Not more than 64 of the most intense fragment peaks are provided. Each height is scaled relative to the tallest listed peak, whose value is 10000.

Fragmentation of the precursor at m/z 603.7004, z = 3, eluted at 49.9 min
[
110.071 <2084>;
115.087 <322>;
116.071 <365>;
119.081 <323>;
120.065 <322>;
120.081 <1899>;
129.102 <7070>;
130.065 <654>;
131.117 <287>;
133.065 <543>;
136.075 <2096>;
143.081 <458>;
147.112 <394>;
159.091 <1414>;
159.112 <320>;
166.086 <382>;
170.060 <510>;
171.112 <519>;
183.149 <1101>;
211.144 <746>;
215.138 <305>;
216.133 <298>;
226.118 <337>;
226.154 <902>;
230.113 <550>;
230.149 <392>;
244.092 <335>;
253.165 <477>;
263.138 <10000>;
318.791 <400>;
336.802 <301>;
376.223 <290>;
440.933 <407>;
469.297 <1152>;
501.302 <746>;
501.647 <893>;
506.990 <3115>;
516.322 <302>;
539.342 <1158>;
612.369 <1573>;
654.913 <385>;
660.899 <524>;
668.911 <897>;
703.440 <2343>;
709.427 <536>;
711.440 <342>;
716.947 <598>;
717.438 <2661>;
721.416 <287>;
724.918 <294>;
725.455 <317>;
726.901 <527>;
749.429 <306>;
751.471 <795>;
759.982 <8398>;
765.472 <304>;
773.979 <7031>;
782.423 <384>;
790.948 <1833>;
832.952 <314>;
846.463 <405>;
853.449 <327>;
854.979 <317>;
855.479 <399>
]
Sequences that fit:
#1 LRQGIVQRSGKPLLPF (prob. 0.90)
Modified residues: none
Chemical formula: C83H141N25O20
Monoisotopic mass: 1808.0785 Da
Mass error: +0.5 ppm
Matched intensity: 34%
Bond coverage: 5 of 15
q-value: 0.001
Species: Homo sapiens
Measured neutral mass: 1808.079 Da
Fragment annotation:
y2 263.14
b14++ 773.98
b13++ 717.44
immonium F 120.08
b11++ 612.37
y12-H2O++ 668.91
b12++ 660.90
b2-NH3 253.17
y1 166.09
b14-NH3++ 765.47
y3 376.22

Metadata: Origin (species): Homo sapiens. Sample details: material: tumor tissue; clinical group: clear cell renal cell carcinoma; extract: HLA class II peptides (Tü39 and L243 immunoprecipitation). The analysis was done without digesting the sample with a protease. The instrument was LTQ Orbitrap, and the fragmentation method was HCD.